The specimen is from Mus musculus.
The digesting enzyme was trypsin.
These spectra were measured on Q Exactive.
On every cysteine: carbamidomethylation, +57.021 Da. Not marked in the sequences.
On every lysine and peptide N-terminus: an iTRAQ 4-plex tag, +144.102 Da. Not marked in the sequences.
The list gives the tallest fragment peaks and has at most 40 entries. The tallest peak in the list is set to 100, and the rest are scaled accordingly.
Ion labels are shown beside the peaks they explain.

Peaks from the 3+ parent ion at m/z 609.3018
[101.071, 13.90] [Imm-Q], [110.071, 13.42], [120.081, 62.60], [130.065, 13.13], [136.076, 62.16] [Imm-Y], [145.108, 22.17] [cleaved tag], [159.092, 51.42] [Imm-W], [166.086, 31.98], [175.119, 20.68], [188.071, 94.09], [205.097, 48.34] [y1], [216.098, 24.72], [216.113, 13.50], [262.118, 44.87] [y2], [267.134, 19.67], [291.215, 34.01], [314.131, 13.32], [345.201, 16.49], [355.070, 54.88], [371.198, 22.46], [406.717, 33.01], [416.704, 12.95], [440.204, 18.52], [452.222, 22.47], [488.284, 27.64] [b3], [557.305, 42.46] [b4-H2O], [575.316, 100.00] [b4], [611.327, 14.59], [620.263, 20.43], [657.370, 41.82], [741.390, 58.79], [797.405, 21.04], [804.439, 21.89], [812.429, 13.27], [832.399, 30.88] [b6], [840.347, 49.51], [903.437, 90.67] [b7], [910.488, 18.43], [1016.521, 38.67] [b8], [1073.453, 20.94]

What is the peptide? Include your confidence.
LTESPCALVASQYGW
Posterior probability: 99%

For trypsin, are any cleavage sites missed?
None.

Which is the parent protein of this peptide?
Endoplasmin (Hsp90b1, P08113), residues 640 to 654.

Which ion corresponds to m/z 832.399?
m/z 832.399 = b6; the first 6 residues (LTESPC), charge 1+.